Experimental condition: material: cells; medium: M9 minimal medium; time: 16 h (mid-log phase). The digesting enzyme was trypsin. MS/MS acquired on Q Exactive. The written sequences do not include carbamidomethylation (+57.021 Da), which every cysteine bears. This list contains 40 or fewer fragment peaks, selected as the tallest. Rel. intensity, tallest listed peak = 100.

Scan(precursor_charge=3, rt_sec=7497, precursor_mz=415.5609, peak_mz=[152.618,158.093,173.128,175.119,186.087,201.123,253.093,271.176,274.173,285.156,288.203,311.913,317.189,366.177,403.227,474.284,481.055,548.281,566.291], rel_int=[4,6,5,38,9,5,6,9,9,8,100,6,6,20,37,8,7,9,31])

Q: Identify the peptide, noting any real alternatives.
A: LDHLSLYDLR
Confidence in the match: 0.99

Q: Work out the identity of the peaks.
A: 158.093 is y(1)-NH3, 175.119 is y(1), 201.123 is a(2), 253.093 is internal-DH, 271.176 is y(2)-NH3, 288.203 is y(2), 366.177 is b(3), 403.227 is y(3), 548.281 is b(5)-H2O, 566.291 is b(5)

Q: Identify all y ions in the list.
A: y1, y2 and y3.

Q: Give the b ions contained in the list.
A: b3 and b5.

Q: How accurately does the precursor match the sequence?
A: Since the calculated m/z is 415.5593, the error works out to +3.8 ppm.